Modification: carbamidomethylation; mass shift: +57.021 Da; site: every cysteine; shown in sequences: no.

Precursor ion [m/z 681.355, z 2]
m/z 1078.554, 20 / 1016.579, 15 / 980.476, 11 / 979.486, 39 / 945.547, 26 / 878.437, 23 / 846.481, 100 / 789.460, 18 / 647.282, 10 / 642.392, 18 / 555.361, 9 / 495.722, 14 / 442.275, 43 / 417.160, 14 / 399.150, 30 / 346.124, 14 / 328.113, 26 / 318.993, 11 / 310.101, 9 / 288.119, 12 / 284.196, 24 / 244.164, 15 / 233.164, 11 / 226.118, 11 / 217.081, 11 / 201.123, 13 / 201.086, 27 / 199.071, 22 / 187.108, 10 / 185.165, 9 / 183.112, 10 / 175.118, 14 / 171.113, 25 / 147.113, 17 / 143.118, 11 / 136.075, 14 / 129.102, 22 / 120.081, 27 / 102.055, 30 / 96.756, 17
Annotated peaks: 846.481 -> y8, 442.275 -> y4, 102.055 -> a1, 399.150 -> b4-H2O, 120.081 -> imm F, 201.086 -> EA internal, 945.547 -> y9, 328.113 -> b3-H2O, 171.113 -> AV internal, 199.071 -> b2-H2O, 642.392 -> y6, 789.460 -> y7, 1016.579 -> y10, 417.160 -> b4, 346.124 -> b3, 175.118 -> y1, 201.123 -> SI internal, 288.119 -> SEA internal, 143.118 -> AV-CO internal, 217.081 -> b2, 183.112 -> SI-H2O internal, 555.361 -> y5
Leading candidate: ESEAVGFSIPLGR
Est. probability: 0.99
Molecular formula: C60H96N16O20
Theoretical neutral mass: 1360.6987 Da
Matched intensity: 64%
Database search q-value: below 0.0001
Measured neutral mass: 1360.695 Da
Order taken from the database: E1-S2, P10-G12

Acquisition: Sample from Trichoplax sp. H2. The sample: material: whole animals. The protease used was trypsin. The spectra come from Q Exactive, and fragmentation was by HCD.